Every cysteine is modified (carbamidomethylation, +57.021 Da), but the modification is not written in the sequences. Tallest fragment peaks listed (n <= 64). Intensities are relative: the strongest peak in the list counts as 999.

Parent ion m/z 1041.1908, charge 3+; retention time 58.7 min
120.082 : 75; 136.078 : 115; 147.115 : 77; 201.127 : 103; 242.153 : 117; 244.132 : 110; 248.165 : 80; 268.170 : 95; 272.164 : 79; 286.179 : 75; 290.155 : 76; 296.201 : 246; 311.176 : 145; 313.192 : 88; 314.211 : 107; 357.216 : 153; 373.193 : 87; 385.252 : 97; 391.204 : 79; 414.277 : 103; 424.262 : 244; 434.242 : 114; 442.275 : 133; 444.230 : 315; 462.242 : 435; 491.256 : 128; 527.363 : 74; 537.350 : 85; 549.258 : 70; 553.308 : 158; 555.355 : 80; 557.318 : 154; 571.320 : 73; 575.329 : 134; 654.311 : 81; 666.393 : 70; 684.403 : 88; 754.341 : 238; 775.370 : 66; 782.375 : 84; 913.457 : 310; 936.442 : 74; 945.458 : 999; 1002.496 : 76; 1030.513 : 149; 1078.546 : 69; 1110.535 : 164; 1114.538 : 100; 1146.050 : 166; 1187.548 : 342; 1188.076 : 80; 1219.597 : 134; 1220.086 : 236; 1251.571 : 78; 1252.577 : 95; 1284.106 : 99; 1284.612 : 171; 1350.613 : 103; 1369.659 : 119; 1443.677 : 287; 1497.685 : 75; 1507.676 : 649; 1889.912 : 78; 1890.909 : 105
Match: LSLAGLEFACGIPGSVGGALHM(ox)NAGAYGGETK
ID confidence: 90%
Other contenders: none
Modified residues: oxidation on M22
Theoretical neutral mass: 3120.5009 Da
Error: +15.9 ppm
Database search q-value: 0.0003
Source protein: UDP-N-acetylenolpyruvoylglucosamine reductase (murB, A0A2X0PYL0)
Residues the ladder does not order: L1-S2, G11-I12, P13-V16, G17-L20, H21-A24, G25-Y27, G28-E30
Ions assigned:
120.082	Imm-F
136.078	Imm-Y
147.115	y1
201.127	b2
242.153	int(LAG)
244.132	int(GSV)
248.165	y2
268.170	int(GIP)
272.164	int(SLA)
296.201	b3-H2O
314.211	b3
385.252	b4
414.277	a5
424.262	b5-H2O
442.275	b5
491.256	y5
527.363	a6
537.350	b6-H2O
555.355	b6
666.393	b7-H2O
684.403	b7
775.370	y16^2
782.375	y8
913.457	y20-CH4SO^2
945.458	y20^2
1030.513	y22^2
1110.535	y23^2
1146.050	y24^2
1219.597	y25^2
1251.571	y12
1252.577	y12 13C
1284.106	y26^2
1284.612	y26^2 13C
1889.912	y20
1890.909	y20 13C

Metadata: Experimental condition: material: bacterial cells; medium: meat simulation medium; time: exponential growth phase. Digested with trypsin. Instrument and fragmentation method: Q Exactive HF-X, HCD.